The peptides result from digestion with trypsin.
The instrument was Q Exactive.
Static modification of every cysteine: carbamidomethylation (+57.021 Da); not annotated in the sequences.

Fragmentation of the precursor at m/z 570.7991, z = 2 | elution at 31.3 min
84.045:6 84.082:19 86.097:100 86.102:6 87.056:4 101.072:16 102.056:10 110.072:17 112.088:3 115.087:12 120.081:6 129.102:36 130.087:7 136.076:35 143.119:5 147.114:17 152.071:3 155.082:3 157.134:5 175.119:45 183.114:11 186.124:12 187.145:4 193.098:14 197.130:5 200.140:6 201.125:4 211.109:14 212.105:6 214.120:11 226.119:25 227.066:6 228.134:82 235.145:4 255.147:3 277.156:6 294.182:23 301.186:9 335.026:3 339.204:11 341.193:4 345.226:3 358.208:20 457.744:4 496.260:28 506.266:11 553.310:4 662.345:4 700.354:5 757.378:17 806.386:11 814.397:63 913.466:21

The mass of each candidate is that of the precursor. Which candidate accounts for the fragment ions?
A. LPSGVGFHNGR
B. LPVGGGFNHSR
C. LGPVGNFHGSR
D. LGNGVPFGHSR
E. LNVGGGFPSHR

E = LNVGGGFPSHR.

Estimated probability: 99%
Assigned peaks:
* 86.097 = immonium L/I
* 87.056 = immonium N
* 110.072 = immonium H
* 112.088 = immonium R-NH3
* 120.081 = immonium F
* 175.119 = y1
* 186.124 = int(NV-CO)
* 200.140 = a2
* 211.109 = b2-NH3
* 214.120 = int(NV)
* 228.134 = b2
* 496.260 = y4
* 700.354 = y6
* 757.378 = y7
* 814.397 = y8
* 913.466 = y9